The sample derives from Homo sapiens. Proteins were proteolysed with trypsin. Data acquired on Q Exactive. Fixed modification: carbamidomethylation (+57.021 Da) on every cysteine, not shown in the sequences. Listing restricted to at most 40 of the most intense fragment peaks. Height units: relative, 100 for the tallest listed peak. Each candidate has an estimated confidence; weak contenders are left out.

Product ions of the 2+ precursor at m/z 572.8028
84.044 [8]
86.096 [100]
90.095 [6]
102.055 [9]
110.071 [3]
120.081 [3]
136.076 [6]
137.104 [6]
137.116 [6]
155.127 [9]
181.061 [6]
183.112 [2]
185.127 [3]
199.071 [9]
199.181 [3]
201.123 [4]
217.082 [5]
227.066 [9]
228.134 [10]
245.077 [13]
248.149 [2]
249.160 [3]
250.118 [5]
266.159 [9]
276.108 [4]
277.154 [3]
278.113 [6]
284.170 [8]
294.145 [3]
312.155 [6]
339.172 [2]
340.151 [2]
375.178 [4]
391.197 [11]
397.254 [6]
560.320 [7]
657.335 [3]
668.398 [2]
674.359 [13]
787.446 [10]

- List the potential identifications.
  EDILNYLEK(+8.01) - 0.99

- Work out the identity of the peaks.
  155.13 = y1+ | 284.17 = y2+ | 397.25 = y3+ | 560.32 = y4+ | 674.36 = y5+ | 787.45 = y6+ | 245.08 = b2+ | 137.12 = y1-H2O+ | 266.16 = y2-H2O+ | 657.34 = y5-NH3+ | 227.07 = b2-H2O+ | 340.15 = b3-H2O+ | 102.06 = a1+ | 217.08 = a2+ | 228.13 = internal LN | 249.16 = internal YL-CO | 250.12 = internal NY-CO | 277.15 = internal YL | 278.11 = internal NY | 391.20 = internal LNY | 84.04 = immonium E-H2O | 86.10 = immonium L/I | 136.08 = immonium Y

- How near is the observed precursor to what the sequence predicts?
  Theoretical m/z = 572.8024, thus error = +0.6 ppm.

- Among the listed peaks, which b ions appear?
  b2.

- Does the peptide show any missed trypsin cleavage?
  None.